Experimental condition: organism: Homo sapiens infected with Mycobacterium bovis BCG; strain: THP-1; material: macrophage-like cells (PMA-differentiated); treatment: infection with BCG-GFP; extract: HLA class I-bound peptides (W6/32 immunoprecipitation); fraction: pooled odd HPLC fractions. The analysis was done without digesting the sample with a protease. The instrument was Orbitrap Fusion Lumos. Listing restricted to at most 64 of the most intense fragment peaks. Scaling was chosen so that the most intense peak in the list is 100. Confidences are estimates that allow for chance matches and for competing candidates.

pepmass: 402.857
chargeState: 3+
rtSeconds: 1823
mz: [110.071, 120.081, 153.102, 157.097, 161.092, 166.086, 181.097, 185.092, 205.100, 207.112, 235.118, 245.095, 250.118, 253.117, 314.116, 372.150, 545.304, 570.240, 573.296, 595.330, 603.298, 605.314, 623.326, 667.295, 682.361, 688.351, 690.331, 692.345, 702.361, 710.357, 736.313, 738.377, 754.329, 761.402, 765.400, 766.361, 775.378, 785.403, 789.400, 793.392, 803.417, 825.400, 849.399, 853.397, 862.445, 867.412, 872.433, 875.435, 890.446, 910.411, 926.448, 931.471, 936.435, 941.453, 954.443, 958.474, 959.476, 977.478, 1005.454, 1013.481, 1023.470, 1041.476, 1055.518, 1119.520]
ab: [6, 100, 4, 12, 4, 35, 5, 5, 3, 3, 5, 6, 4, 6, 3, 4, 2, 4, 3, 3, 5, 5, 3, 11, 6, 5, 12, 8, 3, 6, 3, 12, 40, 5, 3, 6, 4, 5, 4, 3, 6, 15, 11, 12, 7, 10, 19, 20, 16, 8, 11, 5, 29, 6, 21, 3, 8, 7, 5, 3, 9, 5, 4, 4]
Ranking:
- SPM(ox)HERVTSF [99%]
Modified residues: oxidation on M3 | Cleavages seen: 8 of 9 | Source protein: Uncharacterized protein KIAA0930 (KIAA0930, Q6ICG6) | Location: 279-288 | Measured neutral mass: 1205.549 Da | Residues the ladder does not order: E5-R6
Fragment assignments: 110.07 (immonium H) | 120.08 (immonium F) | 157.10 (a2) | 166.09 (y1) | 185.09 (b2) | 245.10 (internal PM(ox)) | 253.12 (y2) | 314.12 (b3-H2O) | 667.30 (internal PM(ox)HER) | 690.33 (b6-CH4SO) | 736.31 (b6-H2O) | 738.38 (y6) | 754.33 (b6) | 766.36 (internal PM(ox)HERV) | 789.40 (b7-CH4SO) | 825.40 (a7) | 853.40 (b7) | 875.44 (y7) | 890.45 (b8-CH4SO) | 926.45 (a8) | 936.44 (b8-H2O) | 954.44 (b8) | 958.47 (y8-CH4SO) | 977.48 (b9-CH4SO) | 1013.48 (a9) | 1023.47 (b9-H2O) | 1041.48 (b9) | 1055.52 (y9-CH4SO) | 1119.52 (y9)